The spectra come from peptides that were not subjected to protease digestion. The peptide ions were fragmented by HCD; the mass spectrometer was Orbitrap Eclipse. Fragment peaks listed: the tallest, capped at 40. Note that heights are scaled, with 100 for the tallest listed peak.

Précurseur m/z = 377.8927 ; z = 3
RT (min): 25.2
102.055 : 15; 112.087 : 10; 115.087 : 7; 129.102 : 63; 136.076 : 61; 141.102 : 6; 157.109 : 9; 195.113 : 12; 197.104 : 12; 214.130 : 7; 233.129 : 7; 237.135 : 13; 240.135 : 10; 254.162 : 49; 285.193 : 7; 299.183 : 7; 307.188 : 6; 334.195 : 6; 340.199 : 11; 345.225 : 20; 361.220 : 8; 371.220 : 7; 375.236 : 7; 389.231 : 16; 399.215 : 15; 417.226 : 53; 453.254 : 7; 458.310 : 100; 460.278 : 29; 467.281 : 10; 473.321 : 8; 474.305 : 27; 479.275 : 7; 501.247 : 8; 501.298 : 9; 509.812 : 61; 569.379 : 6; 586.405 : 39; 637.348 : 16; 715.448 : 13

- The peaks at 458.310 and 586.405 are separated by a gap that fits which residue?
  Gap: 128.095 | Match: lysine (K) | Residue mass: 128.095

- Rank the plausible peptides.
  {"RPYEKGRLI": "very strong"}

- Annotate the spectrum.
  {"102.06": "immonium E", "112.09": "immonium R-NH3", "136.08": "immonium Y", "214.13": "int(GR)", "237.14": "b2-NH3", "254.16": "b2", "285.19": "y5-NH3^2+", "389.23": "a3", "399.22": "b3-H2O", "417.23": "b3", "458.31": "y4", "479.28": "y8-H2O^2+", "569.38": "y5-NH3", "586.41": "y5", "715.45": "y6"}

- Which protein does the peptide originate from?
  DnaJ homolog subfamily A member 1 (DNAJA1, P31689), residues 313 to 321.

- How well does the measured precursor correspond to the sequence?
  Theoretical m/z 377.8926; mass error +0.2 ppm.